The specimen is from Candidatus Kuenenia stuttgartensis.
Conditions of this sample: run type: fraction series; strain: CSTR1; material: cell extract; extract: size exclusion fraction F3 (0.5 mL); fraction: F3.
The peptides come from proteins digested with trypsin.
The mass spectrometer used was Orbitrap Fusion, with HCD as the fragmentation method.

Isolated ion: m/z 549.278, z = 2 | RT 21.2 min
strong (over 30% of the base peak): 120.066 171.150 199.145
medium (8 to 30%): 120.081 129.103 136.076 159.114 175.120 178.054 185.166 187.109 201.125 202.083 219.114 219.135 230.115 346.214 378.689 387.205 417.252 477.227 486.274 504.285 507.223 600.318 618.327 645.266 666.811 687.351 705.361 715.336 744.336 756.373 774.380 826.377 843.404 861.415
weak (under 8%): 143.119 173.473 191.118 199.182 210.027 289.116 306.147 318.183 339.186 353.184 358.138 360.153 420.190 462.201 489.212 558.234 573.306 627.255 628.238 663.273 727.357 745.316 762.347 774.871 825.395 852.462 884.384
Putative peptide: VVFASNSSSVT - firm
Mods: none; Molecular formula: C47H76N12O18; Monoisotopic mass: 1096.5401 Da; Intensity explained: 60%; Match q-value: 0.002; Stretches of unproven order: none
Marked peaks:
120.07,y1
120.08,immonium F
159.11,internal-SV-CO
171.15,a2
187.11,internal-SV
191.12,internal-FA-CO
199.15,b2
201.13,y2-H2O
202.08,internal-SN
219.11,internal-FA
219.14,y2
289.12,internal-SNS
306.15,internal-FAS
318.18,internal-VFA
346.21,b3
360.15,internal-ASNS
417.25,b4
420.19,internal-FASN
486.27,b5-H2O
504.29,b5
600.32,b6-H2O
618.33,b6
687.35,b7-H2O
705.36,b7
774.38,b8-H2O
861.42,b9-H2O